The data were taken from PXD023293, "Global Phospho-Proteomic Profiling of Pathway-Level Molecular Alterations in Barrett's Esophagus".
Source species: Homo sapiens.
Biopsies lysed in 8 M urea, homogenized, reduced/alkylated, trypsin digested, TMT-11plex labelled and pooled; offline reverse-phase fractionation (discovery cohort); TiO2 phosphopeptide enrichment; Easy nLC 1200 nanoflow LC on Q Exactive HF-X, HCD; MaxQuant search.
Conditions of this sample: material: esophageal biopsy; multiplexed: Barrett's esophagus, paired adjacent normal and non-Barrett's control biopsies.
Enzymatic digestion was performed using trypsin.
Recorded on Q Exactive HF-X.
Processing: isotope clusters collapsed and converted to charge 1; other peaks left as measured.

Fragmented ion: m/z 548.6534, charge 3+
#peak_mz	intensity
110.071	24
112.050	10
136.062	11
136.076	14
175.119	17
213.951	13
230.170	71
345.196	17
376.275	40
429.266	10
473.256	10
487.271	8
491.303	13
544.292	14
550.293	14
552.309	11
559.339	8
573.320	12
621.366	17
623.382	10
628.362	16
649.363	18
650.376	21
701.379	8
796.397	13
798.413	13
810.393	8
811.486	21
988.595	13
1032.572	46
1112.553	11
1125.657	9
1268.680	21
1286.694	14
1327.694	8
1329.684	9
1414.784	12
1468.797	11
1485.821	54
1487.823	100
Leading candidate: (+229.16)-DQK(+229.16)WHDK(+229.16) (99%)
Formula: C66[13C]12H121N16[15N]3O19; Calculated mass: 1642.9400 Da; Bond coverage: 5 of 6; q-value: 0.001; Residues whose order the peaks leave open: K3-W4
Assignments:
376.275 y1
491.303 y2
628.362 y3
650.376 y6++
345.196 b1
473.256 b2
1268.680 b6
110.071 immonium H
230.170 tag ion